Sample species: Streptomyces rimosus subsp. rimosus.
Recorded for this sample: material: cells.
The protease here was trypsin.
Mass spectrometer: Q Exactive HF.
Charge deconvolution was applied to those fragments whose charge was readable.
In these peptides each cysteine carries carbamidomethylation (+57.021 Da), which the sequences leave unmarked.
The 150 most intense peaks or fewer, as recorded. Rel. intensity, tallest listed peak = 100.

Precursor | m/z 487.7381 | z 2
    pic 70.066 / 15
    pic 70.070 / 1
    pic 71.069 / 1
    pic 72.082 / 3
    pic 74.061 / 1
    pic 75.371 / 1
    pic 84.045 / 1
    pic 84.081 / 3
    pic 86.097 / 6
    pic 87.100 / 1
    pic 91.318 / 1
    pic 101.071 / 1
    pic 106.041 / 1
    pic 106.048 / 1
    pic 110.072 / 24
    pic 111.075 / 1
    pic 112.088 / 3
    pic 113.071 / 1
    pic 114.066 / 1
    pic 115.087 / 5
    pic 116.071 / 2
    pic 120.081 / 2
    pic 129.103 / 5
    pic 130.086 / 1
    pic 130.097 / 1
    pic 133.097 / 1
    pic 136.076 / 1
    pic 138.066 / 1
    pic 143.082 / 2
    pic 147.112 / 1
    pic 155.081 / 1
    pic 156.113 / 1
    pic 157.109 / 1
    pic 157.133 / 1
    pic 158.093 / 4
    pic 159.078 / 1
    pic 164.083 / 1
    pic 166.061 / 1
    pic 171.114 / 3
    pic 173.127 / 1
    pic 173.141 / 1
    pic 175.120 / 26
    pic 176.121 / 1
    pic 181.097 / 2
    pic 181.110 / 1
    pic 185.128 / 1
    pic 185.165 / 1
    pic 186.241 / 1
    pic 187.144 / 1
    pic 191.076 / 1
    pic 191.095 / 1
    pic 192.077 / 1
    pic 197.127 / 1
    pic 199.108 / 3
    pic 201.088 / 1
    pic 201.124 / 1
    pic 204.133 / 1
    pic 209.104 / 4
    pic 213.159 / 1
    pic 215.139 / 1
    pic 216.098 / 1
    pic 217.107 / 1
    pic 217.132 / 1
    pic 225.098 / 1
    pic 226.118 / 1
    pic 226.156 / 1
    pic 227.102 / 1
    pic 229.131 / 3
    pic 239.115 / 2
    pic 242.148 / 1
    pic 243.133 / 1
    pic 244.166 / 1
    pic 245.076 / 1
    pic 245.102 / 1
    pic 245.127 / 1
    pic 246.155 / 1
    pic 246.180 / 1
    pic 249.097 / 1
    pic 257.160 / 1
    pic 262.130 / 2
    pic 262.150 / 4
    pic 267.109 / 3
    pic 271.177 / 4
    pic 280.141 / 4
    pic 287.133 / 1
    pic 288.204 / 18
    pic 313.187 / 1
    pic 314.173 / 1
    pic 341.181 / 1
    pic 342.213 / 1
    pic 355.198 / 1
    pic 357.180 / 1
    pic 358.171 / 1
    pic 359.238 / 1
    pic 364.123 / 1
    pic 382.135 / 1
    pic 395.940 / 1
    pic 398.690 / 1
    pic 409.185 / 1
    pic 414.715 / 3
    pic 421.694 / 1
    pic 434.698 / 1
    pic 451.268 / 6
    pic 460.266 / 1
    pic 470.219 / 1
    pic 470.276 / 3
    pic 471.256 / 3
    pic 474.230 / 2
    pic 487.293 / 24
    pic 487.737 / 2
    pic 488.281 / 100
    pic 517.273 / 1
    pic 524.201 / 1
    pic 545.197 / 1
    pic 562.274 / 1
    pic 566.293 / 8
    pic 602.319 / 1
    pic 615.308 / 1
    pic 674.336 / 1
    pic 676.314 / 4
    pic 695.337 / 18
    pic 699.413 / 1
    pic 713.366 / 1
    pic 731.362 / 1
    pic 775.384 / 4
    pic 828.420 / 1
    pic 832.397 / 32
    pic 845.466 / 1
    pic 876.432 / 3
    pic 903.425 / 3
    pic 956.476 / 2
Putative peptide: AAHEDYIR
Confidence: 99%
Mass error: -0.1 ppm
Matched intensity: 43%
Cleavages seen: 6 of 7
Protein match: DUF501 domain-containing protein (SRIMR7_24615, A0ABY3Z4U8)
Residues: 107-114
Protein's organism: Streptomyces rimosus
Precursor neutral mass: 973.462 Da
Annotation: 175.120 = y1, 288.204 = y2, 451.268 = y3, 566.293 = y4, 695.337 = y5, 832.397 = y6, 143.082 = b2, 280.141 = b3, 409.185 = b4, 157.109 = y1-18, 158.093 = y1-17, 271.177 = y2-17, 262.130 = b3-18, 115.087 = a2, 487.737 = p^2+, 181.110 = int AH-28, 209.104 = int AH, 239.115 = int HE-28, 245.076 = int ED, 249.097 = int HE-18, 267.109 = int HE, 382.135 = int HED, 545.197 = int HEDY, 84.045 = immonium E-18, 86.097 = immonium L/I, 110.072 = immonium H, 112.088 = immonium R-17, 136.076 = immonium Y, 87.100 = immonium L/I isotope, 111.075 = immonium H isotope, 176.121 = y1 isotope